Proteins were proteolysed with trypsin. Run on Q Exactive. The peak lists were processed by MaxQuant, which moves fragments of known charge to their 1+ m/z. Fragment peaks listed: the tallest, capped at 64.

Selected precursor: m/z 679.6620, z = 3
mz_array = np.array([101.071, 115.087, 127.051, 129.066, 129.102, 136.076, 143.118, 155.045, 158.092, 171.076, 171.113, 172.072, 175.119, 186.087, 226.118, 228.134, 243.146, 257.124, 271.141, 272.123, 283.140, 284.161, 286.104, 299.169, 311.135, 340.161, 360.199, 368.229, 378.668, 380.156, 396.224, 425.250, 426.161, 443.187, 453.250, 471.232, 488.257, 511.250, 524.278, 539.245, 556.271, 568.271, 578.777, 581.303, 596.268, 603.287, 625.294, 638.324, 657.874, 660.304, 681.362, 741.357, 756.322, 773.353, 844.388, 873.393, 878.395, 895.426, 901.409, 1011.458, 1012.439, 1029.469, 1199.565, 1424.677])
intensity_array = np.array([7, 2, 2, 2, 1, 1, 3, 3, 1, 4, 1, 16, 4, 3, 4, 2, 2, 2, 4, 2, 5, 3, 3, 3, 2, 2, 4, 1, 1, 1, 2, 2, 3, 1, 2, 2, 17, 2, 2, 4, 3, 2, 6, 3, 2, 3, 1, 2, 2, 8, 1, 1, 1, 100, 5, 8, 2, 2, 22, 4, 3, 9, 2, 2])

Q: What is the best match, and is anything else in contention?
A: {"GNVGDLGPQGIQGAP[Oxidation]GDQGQR": "90%"}

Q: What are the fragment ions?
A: 101.071 (immonium Q); 129.066 (int. GA); 143.118 (int. LG-CO); 155.045 (b2-NH3); 158.092 (y1-NH3); 171.076 (int. P[Oxidation]G); 171.113 (int. LG); 172.072 (b2); 175.119 (y1); 186.087 (int. QG); 226.118 (int. PQ); 243.146 (a3); 257.124 (int. QGA); 271.141 (b3); 272.123 (int. VGD); 283.140 (int. GPQ); 286.104 (int. P[Oxidation]GD); 299.169 (int. QGI); 311.135 (b4-NH3); 340.161 (int. GPQG); 360.199 (y3); 378.668 (y7-NH3^2); 396.224 (int. LGPQ); 426.161 (b5-NH3); 443.187 (b5); 471.232 (y4-NH3); 488.257 (y4); 539.245 (b6-NH3); 556.271 (b6); 581.303 (int. PQGIQG); 596.268 (b7-NH3); 603.287 (y5); 660.304 (y6); 741.357 (y15^2); 756.322 (y7-NH3); 773.353 (y7); 844.388 (y8); 878.395 (b10-NH3); 895.426 (b10); 901.409 (y9); 1011.458 (y10-H2O); 1012.439 (y10-NH3); 1029.469 (y10); 1199.565 (y12); 1424.677 (y14)

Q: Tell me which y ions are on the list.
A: y1, y3, y4, y5, y6, y7, y8, y9, y10, y12, y14 and y15.

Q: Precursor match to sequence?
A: m/z calculated: 679.6630. Resulting error: -1.5 ppm.

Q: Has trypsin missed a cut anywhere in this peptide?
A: None were missed.

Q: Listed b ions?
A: b2, b3, b5, b6 and b10.